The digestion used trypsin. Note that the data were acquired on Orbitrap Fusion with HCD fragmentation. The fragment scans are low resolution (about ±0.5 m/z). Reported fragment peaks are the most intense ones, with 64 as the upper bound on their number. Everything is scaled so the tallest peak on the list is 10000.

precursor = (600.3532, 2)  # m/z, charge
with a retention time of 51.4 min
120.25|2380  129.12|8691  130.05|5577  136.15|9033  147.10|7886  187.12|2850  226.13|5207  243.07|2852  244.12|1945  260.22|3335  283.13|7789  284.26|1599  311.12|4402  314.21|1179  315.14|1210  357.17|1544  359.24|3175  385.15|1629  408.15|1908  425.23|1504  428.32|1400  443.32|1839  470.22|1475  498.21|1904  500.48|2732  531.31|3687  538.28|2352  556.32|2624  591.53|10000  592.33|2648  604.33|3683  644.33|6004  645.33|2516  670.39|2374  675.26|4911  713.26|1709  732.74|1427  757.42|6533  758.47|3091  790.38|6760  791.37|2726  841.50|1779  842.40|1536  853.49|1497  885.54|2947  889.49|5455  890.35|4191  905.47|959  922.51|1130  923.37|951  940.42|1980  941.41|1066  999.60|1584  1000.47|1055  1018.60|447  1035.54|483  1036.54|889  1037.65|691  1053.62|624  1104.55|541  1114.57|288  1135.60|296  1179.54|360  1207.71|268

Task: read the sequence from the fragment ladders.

The neutral mass of the precursor (m/z 600.3532, 2+) is 1198.692 Da.

Reading from the C-terminal end, the y series starts at water plus a proton (19.018):
y1 147.10: +128.08 = K/Q
y2 260.22: +113.12 = L/I
y3 359.24: +99.02 = V
y5 531.31: +172.07 = a gap consistent with A + T, or D + G
y6 644.33: +113.02 = L/I
y7 757.42: +113.09 = L/I
y8 885.54: +128.12 = K/Q
y9 999.60: +114.06 = N
Beyond the last y ion, up to the whole peptide (MH+): 200.10 = a gap consistent with A + E, or C + P, or L/I + S, or T + V

Start at 1.007 (a proton) and follow the b series from the N-terminus:
b? 315.14: +314.13 = a gap consistent with K/Q + W
b? 556.32: +241.18 = a gap consistent with K/Q + L/I
b? 841.50: +285.18 = a gap consistent with E + R, or V + W
b? 940.42: +98.92 = V
What is left from the last b ion to MH+ less water: 241.27 = a gap consistent with K/Q + L/I

Partial sequence: [200.10 Da]N(K/Q)LL[172.07 Da]VL(K/Q). Each L may be isoleucine.

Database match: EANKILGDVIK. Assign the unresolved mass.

The gap of 200.10 is EA, calculated 200.080.
The gap of 172.07 is GD, calculated 172.048.
Peptide mass: 1198.692 Da (calculated).

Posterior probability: 0.99
What each peak is: y(1) 147.10 | y(2) 260.22 | y(3) 359.24 | y(5) 531.31 | y(6) 644.33 | y(7) 757.42 | y(8) 885.54 | y(9) 999.60 | y(9)++ 500.48 | b(3) 315.14 | b(5) 556.32 | b(8) 841.50 | b(9) 940.42 | y(1)-H2O 129.12 | y(2)-NH3 243.07 | b(4)-H2O 425.23 | b(5)-H2O 538.28 | b(9)-H2O 922.51 | b(10)-H2O 1035.54 | b(10)-NH3 1036.54 | b(4) or y(8)++ 443.32 | p-H2O++ 591.53 | y(6) iso1 645.33 | y(7) iso1 758.47 | b(9) iso1 941.41 | y(9) iso1 1000.47 | b(10)-NH3 iso1 1037.65